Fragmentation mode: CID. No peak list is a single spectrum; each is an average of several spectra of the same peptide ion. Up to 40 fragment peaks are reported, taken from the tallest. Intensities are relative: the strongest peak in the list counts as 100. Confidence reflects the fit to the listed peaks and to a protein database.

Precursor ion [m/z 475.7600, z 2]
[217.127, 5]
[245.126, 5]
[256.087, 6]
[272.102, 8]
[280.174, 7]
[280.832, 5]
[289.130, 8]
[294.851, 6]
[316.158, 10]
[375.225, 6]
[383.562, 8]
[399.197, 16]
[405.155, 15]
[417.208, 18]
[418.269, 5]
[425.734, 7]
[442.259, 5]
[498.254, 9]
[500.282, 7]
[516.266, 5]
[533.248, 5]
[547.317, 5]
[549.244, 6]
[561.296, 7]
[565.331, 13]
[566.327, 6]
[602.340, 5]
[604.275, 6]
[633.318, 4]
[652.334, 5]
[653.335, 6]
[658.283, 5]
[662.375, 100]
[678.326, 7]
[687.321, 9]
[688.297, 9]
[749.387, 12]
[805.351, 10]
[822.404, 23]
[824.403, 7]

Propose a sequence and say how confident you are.
1) KC(cam)PFATVK | 99%

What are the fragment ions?
662.375 (y6) | 822.404 (y7) | 417.208 (PFAT internal) | 405.155 (C(cam)PF internal) | 565.331 (y5) | 316.158 (PFA internal) | 688.297 (b6-NH3) | 687.321 (b6-H2O) | 289.130 (b2) | 272.102 (b2-NH3) | 566.327 (y5 M+1) | 604.275 (b5) | 533.248 (b4) | 547.317 (y5-H2O) | 245.126 (PF internal) | 217.127 (PF-CO internal) | 418.269 (y4)